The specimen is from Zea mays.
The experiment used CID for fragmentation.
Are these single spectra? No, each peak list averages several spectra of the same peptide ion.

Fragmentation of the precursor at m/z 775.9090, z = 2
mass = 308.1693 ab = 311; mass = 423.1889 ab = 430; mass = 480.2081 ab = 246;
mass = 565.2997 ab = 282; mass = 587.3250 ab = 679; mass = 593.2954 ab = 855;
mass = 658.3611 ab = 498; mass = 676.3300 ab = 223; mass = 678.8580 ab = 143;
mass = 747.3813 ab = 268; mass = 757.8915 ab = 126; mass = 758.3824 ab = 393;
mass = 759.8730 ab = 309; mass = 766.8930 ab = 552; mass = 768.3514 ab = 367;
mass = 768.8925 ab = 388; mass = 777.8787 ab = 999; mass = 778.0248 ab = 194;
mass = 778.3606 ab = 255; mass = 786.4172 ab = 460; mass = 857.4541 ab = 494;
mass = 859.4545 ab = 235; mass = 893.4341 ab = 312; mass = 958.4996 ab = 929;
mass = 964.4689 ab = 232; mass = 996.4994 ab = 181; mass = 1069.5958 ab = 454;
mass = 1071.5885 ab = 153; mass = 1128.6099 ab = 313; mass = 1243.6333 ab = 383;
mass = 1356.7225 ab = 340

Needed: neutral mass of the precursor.
1549.803 Da, i.e. (m/z − 1.00728) × 2.

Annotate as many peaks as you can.
587.33 = y5; 658.36 = y6 +A; 786.42 = y7 +Q; 857.45 = y8 +A; 958.50 = y9 +T; 1071.59 = y10 +L; 1128.61 = y11 +G; 1243.63 = y12 +D; 1356.72 = y13 +L; 678.86 = y13^2; 747.38 = y14^2 +H; 308.17 = b3 +GHL; 423.19 = b4 +D; 480.21 = b5 +G; 593.30 = b6 +L; 893.43 = b9 +TAQ; 964.47 = b10 +A; 676.33 = b7-H2O; 565.30 = a6; 766.89 = precursor-H2O^2

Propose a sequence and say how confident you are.
GHLDGLTAQAPALMR
How sure: confident, 99%

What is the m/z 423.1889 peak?
What appears at m/z 423.1889 is b4, namely the first 4 residues (GHLD), charge 1+.

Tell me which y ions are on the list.
y5, y6, y7, y8, y9, y10, y11, y12, y13 and y14.

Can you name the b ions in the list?
b3, b4, b5, b6, b9 and b10.